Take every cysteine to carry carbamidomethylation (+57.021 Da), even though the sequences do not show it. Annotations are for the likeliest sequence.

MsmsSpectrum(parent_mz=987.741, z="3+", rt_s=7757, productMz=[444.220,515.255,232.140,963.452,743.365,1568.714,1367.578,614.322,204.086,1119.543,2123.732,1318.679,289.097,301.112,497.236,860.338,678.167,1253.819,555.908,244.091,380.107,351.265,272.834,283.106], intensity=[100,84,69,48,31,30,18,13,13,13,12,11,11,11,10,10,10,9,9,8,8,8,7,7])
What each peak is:
* 232.140 = y2 +GR
* 444.220 = y4 +PD
* 515.255 = y5 +A
* 614.322 = y6 +V
* 743.365 = y7 +E
* 963.452 = y9 +GY
* 301.112 = b3 +N(+0.98)GQ
* 283.106 = b3-H2O
* 244.091 = internal-NE
* 289.097 = internal-QC
Best hit: N(+0.98)GQCINTVGSFQCQCNEGYEVAPDGR (80%); alternatively NGQ(+0.98)CINTVGSFQCQCNEGYEVAPDGR (5%); alternatively anything else (15%)
These differ only in where the modification sits.
Protein: Fibrillin-1 (FBN1, P35555); Protein positions: 1944-1969

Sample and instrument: This one is from Homo sapiens. Recorded for this sample: material: omental adipose tissue; method: label-free, Q Exactive. The peptides come from proteins digested with trypsin. Frag. method: HCD.